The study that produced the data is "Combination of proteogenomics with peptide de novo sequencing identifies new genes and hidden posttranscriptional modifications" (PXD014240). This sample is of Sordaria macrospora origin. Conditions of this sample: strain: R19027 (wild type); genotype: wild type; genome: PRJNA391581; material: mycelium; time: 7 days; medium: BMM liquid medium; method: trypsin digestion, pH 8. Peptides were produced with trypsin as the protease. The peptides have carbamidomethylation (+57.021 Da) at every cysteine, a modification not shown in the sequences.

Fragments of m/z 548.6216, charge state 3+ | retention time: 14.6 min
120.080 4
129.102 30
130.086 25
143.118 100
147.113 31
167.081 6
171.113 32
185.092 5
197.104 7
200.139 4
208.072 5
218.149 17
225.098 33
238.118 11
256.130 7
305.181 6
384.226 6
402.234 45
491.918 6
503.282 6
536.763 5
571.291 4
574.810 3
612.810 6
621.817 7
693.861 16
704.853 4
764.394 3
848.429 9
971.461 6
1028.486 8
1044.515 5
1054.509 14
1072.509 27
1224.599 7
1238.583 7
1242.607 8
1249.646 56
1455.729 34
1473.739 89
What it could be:
1. AVSHTIRDNFTPSAK 99%
Mods: none
Chemical formula: C71H114N22O23
Precursor mass error: +0.2 ppm
Intensity explained: 88%
Bonds covered: 10 of 14
Protein: Succinate dehydrogenase [ubiquinone] flavoprotein subunit, mitochondrial (SMACR_01605, A0A8S9A099)
Protein positions: 468-482
Observed mass: 1642.843 Da
Annotation:
* 147.113 = y1
* 218.149 = y2
* 305.181 = y3
* 402.234 = y4
* 503.282 = y5
* 764.394 = y7
* 574.810 = y10(2+)
* 1249.646 = y11
* 693.861 = y12(2+)
* 1473.739 = y13
* 491.918 = y13(3+)
* 171.113 = b2
* 571.291 = b10(2+)
* 1242.607 = b11
* 621.817 = b11(2+)
* 129.102 = y1-H2O
* 130.086 = y1-NH3
* 200.139 = y2-H2O
* 384.226 = y4-H2O
* 1455.729 = y13-H2O
* 1224.599 = b11-H2O
* 612.810 = b11-H2O(2+)
* 704.853 = b13-H2O(2+)
* 143.118 = a2
* 167.081 = int PS-H2O
* 185.092 = int PS
* 197.104 = int SH-CO
* 225.098 = int SH
* 238.118 = int PSA-H2O
* 256.130 = int PSA
* 120.080 = Imm-F